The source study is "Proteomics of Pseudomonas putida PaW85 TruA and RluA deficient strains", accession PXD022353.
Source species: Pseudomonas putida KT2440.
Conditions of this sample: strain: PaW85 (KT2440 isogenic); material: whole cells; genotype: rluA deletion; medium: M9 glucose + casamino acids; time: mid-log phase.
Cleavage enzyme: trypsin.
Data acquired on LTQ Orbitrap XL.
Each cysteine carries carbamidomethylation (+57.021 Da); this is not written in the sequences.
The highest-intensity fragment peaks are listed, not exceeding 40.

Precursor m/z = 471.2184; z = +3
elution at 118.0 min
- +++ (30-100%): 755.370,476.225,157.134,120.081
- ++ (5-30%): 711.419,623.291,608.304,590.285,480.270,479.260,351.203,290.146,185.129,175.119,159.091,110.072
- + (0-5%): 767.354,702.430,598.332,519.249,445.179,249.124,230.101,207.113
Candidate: GYHSVTGSFWDR (prob. 0.99)
Mods: none
Elemental formula: C64H86N18O19
Calculated monoisotopic mass: 1410.6317 Da
Precursor error: +1.2 ppm
Bonds covered: 6 of 11
From protein: PhoH family protein (PP_1291, Q88NC1)
Position in protein: 175-186
Taxon: Pseudomonas putida
Precursor neutral mass: 1410.633 Da
Identified fragments:
110.072,imm(H)
120.081,imm(F)
159.091,imm(W)
175.119,y1
230.101,y3-NH3 2+
290.146,y2
445.179,b4
476.225,y3
623.291,y4
767.354,y6
Probable second peptide in the scan: AIFEGAGFK/2 at m/z 470.25, with b2 185.129, y3 351.203, y5 479.260, y6 608.304, y7 755.370